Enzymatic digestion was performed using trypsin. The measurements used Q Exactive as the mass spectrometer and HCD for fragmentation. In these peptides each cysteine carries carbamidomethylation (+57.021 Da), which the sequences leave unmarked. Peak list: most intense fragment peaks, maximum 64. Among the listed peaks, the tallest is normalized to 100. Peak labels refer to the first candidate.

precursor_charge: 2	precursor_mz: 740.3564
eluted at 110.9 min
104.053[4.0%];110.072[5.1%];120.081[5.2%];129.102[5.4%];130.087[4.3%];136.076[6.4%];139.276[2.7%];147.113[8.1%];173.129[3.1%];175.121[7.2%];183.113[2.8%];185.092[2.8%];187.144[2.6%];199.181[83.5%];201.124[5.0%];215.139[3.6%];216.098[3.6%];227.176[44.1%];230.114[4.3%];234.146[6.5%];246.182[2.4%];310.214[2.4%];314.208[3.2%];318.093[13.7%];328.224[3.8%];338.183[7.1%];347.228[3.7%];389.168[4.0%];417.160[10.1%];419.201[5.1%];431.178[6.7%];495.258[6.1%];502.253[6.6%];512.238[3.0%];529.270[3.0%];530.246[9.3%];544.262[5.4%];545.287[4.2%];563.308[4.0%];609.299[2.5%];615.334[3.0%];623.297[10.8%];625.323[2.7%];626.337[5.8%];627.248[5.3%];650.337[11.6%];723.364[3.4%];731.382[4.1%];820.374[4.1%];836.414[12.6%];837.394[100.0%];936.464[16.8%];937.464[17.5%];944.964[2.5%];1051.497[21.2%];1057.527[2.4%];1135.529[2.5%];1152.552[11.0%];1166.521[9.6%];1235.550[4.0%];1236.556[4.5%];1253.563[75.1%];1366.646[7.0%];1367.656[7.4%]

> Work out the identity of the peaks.
m/z 175.121: y1 +R
m/z 338.183: y2 +Y
m/z 837.394: y6
m/z 419.201: y6++
m/z 936.464: y7 +V
m/z 1051.497: y8 +D
m/z 1166.521: y9 +D
m/z 1253.563: y10 +S
m/z 1366.646: y11 +L
m/z 227.176: b2 +IL
m/z 314.208: b3 +S
m/z 544.262: b5 +DD
m/z 820.374: y6-NH3
m/z 1235.550: y10-H2O
m/z 625.323: b6-H2O
m/z 199.181: a2
m/z 173.129: LS-CO internal
m/z 183.113: LS-H2O internal
m/z 201.124: LS internal
m/z 310.214: VPI internal
m/z 318.093: SDD internal
m/z 417.160: SDDV internal
m/z 431.178: LSDD internal
m/z 136.076: immonium Y
m/z 1236.556: y10-H2O 13C
m/z 1367.656: y11 13C

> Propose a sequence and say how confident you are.
ILSDDVPICEYR
Match confidence: 0.90
Probable second peptide in the scan: IITTNTWSSELSK/2 at m/z 740.39, with y1 147.113, y2 234.146, b3 328.224, y3 347.228, y5 563.308, y6 650.337, y7 836.414, y8 937.464, y10 1152.552